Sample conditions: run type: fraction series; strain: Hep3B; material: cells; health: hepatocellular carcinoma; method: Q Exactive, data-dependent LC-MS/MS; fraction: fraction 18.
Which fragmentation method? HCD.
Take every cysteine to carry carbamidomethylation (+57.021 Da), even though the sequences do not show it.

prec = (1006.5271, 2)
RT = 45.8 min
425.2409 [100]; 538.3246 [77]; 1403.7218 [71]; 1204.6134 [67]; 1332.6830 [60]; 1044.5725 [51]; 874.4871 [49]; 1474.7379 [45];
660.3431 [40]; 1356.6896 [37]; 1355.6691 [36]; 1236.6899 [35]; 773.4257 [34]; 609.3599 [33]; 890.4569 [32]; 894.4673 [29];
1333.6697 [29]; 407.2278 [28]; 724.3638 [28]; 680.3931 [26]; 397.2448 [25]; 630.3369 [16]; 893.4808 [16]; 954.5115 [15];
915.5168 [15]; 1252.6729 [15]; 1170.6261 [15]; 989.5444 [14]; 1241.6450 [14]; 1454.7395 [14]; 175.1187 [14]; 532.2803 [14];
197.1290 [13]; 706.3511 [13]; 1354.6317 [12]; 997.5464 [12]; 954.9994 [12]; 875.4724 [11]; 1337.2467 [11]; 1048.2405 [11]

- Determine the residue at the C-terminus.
  Arginine (R)

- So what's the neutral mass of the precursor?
  It is 2011.040 Da, since (m/z − 1.00728) × 2 gives that value.

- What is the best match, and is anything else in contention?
    [-17.0265]-QLSLLAAQCGLTLQQTQR	high

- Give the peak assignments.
  175.1187 = y1, 532.2803 = y4, 660.3431 = y5, 773.4257 = y6, 874.4871 = y7, 1044.5725 = y9, 1204.6134 = y10, 1332.6830 = y11, 1403.7218 = y12, 1474.7379 = y13, 894.4673 = y16++, 425.2409 = b4, 538.3246 = b5, 609.3599 = b6, 680.3931 = b7, 407.2278 = b4-H2O, 197.1290 = a2, 397.2448 = a4, 997.5464 = p-H2O++